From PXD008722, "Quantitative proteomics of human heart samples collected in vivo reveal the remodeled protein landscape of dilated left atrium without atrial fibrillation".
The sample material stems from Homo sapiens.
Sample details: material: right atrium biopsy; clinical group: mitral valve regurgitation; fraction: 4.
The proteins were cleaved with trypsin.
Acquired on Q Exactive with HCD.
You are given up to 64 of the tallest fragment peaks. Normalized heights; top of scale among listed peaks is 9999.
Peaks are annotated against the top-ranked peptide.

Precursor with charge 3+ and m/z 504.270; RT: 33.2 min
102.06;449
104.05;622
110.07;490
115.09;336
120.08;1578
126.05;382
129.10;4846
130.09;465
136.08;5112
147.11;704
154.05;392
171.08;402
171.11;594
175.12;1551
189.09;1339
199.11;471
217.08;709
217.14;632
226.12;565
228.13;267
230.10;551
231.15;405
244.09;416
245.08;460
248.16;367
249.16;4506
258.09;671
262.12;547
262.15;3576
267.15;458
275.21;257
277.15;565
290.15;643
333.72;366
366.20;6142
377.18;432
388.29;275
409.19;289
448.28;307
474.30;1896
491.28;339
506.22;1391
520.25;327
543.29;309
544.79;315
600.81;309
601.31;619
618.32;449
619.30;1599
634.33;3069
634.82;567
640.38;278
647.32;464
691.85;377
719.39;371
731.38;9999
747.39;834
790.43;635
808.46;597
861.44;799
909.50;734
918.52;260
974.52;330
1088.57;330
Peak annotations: {"175.12": "y1 +R", "262.15": "y2 +S", "377.18": "y3 +D", "506.22": "y4 +E", "619.30": "y5 +L", "747.39": "y6 +K", "861.44": "y7 +N", "974.52": "y8 +L", "1088.57": "y9 +N", "544.79": "y9^2", "618.32": "y10^2 +F", "691.85": "y11^2 +F", "520.25": "b4-17", "102.06": "imm E", "120.08": "imm F"}
Likeliest peptide: KFFNLNKLEDSR, 99%
Mods: none
Formula: C68H107N19O20
Calculated mass: 1509.7940 Da
Cleavages seen: 11 of 11
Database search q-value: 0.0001
Protein's organism: Homo sapiens
Observed mass: 1509.788 Da
Looks chimeric with: SEDEMKASEDLKK (3+, m/z 503.91): y1 147.11, b2 217.08, y2 275.21, y3 388.29, y6 719.39, y7 790.43, y8 918.52